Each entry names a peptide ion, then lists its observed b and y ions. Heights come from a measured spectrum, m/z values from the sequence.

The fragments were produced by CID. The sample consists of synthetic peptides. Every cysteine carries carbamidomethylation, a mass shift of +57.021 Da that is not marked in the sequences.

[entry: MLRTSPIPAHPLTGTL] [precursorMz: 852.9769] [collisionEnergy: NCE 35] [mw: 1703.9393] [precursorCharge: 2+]
m/z	интенсивность	отнесение
1104.598	1000	b10
799.449	612	b7
601.329	551	b11 2+
601.356	551	y6
906.504	447	y9
657.871	239	b12 2+
967.539	198	b9
787.430	186	b15 2+
787.457	186	y15 2+
602.340	173	y12 2+
708.395	128	b13 2+
736.906	120	b14 2+
738.414	119	y7
552.803	74	b10 2+
730.915	50	y14 2+
686.365	46	b6
1116.641	45	y11
589.313	40	b5
809.452	28	y8
1304.721	25	y13
391.219	24	y4
1203.673	22	y12
896.502	19	b8
401.233	18	b3
1314.735	15	b12
504.303	14	y5
502.281	12	b4
1019.588	8	y10
1201.651	4	b11
1460.822	4	y14
1472.804	3	b14
448.755	3	b8 2+
510.298	3	y10 2+
405.229	3	y8 2+
484.273	3	b9 2+
1415.783	2	b13
290.171	1	y3
1573.852	1	b15
1573.906	1	y15
245.132	1	b2

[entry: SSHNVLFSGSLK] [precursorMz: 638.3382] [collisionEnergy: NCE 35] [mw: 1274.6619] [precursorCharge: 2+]
m/z	интенсивность	отнесение
551.306	1000	y10 2+
751.435	358	y7
964.546	283	y9
525.242	186	b5
850.503	169	y8
491.282	103	y5
426.173	93	b4
594.822	47	y11 2+
785.394	44	b7
312.130	42	b3
404.250	37	y4
1016.480	18	b10
872.426	16	b8
260.197	15	y2
1129.564	15	b11
508.743	14	b10 2+
347.229	14	y3
1101.605	12	y10
929.448	10	b9
465.227	5	b9 2+
565.285	3	b11 2+
436.717	2	b8 2+
376.221	2	y7 2+
393.201	1	b7 2+
638.326	1	b6
638.351	1	y6
1188.637	1	y11

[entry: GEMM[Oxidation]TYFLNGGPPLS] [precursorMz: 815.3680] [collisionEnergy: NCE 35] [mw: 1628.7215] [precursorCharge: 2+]
m/z	интенсивность	отнесение
901.478	1000	y9
754.409	745	y8
729.258	697	b6
876.327	565	b7
641.325	319	y7
989.411	313	b8
1103.454	198	b9
527.282	130	y6
1165.589	123	y11
413.239	122	y4
1217.497	110	b11
1064.541	83	y10
465.147	46	b4
566.195	44	b5
1312.624	27	y12
470.261	26	y5
1160.475	25	b10
1443.665	15	y13
1411.602	13	b13
316.187	12	y3
318.112	9	b3
1314.549	3	b12
1524.686	2	b14

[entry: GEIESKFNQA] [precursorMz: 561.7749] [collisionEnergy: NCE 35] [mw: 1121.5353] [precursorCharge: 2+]
m/z	интенсивность	отнесение
517.251	1000	b9 2+
468.743	821	y8 2+
694.352	457	y6
823.394	435	y7
429.198	226	b4
905.436	198	b8
300.155	162	b3
516.230	157	b5
607.320	153	y5
644.325	131	b6
936.479	125	y8
479.225	113	y4
791.393	102	b7
187.071	79	b2
453.222	73	b8 2+
218.114	73	y2
533.264	64	y9 2+
332.156	62	y3
412.201	17	y7 2+
396.200	14	b7 2+
1033.495	7	b9
304.164	7	y5 2+

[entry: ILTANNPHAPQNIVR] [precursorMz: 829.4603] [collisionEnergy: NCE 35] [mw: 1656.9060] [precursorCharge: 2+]
m/z	интенсивность	отнесение
726.426	1000	y6
1031.574	712	y9
932.495	583	b9
797.463	354	y7
387.271	336	y3
861.458	142	b8
1145.617	120	y10
515.277	116	b10 2+
934.522	91	y8
630.334	83	y11 2+
1483.802	72	b14
627.346	71	b6
665.852	67	y12 2+
1259.660	56	y11
772.918	54	y14 2+
516.291	49	y9 2+
1157.606	32	b11
513.303	27	b5
742.404	23	b14 2+
501.314	23	y4
1384.733	23	b13
629.373	23	y5
573.312	22	y10 2+
274.187	19	y2
328.223	19	b3
636.328	16	b12 2+
1271.649	15	b12
467.764	15	y8 2+
692.870	14	b13 2+
724.399	14	b7
1431.745	12	y13
399.235	12	y7 2+
399.260	12	b4
431.233	9	b8 2+
579.307	6	b11 2+
1029.548	4	b10

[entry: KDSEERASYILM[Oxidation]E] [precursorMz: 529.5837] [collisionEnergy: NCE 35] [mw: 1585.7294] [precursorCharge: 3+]
m/z	интенсивность	отнесение
720.345	1000	b12 2+
646.828	354	b11 2+
590.286	232	b10 2+
295.096	105	y2
295.127	105	b5 2+
521.264	96	y4
408.180	41	y3
499.752	31	y8 2+
729.824	13	y12 2+
672.311	10	y11 2+
460.204	6	b4
816.385	5	b7
452.212	5	b8 2+
771.359	5	y6
684.327	4	y5
564.274	4	y9 2+
166.084	4	b3 2+
244.129	3	b2
373.177	3	b6 2+
589.246	2	b5
998.498	1	y8
533.744	1	b9 2+
842.396	1	y7
1292.648	1	b11
331.161	1	b3
1066.480	1	b9
148.060	1	y1